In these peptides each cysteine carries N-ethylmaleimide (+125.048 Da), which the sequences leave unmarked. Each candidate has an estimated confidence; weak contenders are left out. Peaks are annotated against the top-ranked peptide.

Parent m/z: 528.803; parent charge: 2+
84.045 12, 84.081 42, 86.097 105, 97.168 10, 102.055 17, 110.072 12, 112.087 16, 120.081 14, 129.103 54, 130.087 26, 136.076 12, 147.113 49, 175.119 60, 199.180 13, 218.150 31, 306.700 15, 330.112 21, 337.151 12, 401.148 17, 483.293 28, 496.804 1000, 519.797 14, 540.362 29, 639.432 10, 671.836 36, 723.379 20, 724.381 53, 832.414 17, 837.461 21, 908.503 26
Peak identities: {"y1 +R": 175.119, "b3 +[-17.0265]-QM[+15.9949]A": 330.112, "b4 +A": 401.148, "y4-NH3": 540.362, "y5-NH3": 639.432, "b4-CH4SO": 337.151, "a1": 84.045, "prec-CH4SO^2": 496.804, "prec-H2O^2": 519.797, "immonium L/I": 86.097, "immonium R-NH3": 112.087}
Matches:
* [-17.0265]-QM[+15.9949]AAVLLRR (very likely, 90%)
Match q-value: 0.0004 | Organism: Drosophila melanogaster | Precursor neutral mass: 1055.591 Da

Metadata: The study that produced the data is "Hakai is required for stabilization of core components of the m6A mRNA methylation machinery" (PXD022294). Taxon: Drosophila melanogaster. Sample conditions: strain: S2R+; material: cells; genotype: control knockdown (lacZ dsRNA). Proteins were proteolysed with trypsin. Note that the data were acquired on Q Exactive Plus with HCD fragmentation.